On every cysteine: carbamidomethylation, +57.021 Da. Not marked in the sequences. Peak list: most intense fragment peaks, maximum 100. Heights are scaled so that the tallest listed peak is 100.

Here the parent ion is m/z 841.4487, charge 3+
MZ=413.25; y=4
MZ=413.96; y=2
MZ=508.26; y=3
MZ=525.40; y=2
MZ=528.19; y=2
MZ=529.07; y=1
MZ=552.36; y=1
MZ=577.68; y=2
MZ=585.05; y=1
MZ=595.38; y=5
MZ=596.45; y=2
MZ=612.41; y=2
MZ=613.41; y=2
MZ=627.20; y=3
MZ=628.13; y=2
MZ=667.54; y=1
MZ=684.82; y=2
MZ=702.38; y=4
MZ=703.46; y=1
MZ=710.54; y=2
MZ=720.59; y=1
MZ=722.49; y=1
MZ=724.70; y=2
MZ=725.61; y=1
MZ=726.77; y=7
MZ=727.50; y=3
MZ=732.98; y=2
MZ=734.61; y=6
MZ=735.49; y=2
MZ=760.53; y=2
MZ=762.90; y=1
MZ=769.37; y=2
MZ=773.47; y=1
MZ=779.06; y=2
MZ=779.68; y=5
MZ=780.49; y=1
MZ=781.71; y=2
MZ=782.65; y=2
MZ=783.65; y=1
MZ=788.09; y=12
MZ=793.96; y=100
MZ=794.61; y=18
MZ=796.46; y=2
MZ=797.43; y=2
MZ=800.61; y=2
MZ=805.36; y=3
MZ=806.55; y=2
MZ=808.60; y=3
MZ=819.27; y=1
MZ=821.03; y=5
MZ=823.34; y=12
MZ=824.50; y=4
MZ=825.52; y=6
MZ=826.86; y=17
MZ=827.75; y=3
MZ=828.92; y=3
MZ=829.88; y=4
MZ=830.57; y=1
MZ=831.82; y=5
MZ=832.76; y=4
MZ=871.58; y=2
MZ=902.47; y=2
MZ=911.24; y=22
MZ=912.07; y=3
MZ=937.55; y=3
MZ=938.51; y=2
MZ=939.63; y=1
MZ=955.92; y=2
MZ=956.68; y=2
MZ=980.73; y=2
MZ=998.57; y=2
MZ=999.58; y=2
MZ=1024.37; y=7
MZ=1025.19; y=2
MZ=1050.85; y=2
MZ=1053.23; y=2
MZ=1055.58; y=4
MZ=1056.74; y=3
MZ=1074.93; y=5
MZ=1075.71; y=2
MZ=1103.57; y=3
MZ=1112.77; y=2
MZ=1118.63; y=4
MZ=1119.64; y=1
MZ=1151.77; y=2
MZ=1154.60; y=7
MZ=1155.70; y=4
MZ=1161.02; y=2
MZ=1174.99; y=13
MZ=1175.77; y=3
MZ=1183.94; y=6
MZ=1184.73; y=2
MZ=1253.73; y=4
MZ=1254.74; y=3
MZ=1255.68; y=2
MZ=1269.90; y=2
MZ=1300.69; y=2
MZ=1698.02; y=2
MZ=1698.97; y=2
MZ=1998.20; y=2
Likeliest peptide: [Formyl]-DTLTSRPAQGVVTTLENVSPPRR
Assignment confidence: 0.55
Competing matches: DTLTS[Formyl]RPAQGVVTTLENVSPPRR (0.10); DT[Formyl]LTSRPAQGVVTTLENVSPPRR (0.05); DTLT[Formyl]SRPAQGVVTTLENVSPPRR (0.05); anything else (0.25)
Positional isomers that this scan does not fully resolve.
Neutral mass: 2521.324 Da
Peak assignments, assuming the first:
y7^2+: 413.25
y4: 525.40
y5-NH3: 595.38
y5-NH3 iso1: 596.45
y5: 612.41
b6: 702.38
b6 iso1: 703.46
y13^2+: 734.61
y22-H2O^3+: 788.09
y22^3+: 793.96
y7: 825.52
y15^2+: 826.86
y17^2+: 911.24
y8-NH3: 937.55
y8-NH3 iso1: 938.51
b9: 998.57
b9 iso1: 999.58
b10: 1055.58
b10 iso1: 1056.74
b11: 1154.60
b11 iso1: 1155.70
b22^2+: 1174.99
b12: 1253.73
b12 iso1: 1254.74
b16: 1698.02
b16 iso1: 1698.97

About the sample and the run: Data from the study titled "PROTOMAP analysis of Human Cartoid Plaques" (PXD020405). Species: Homo sapiens. Recorded for this sample: material: carotid atherosclerotic plaque tissue; clinical group: carotid atherosclerosis; method: SDS-PAGE in-gel tryptic digest, label-free LC-MS/MS; fraction: gel band 1. The protease here was trypsin. Acquired with CID fragmentation. Fragment tolerance: 0.5 m/z.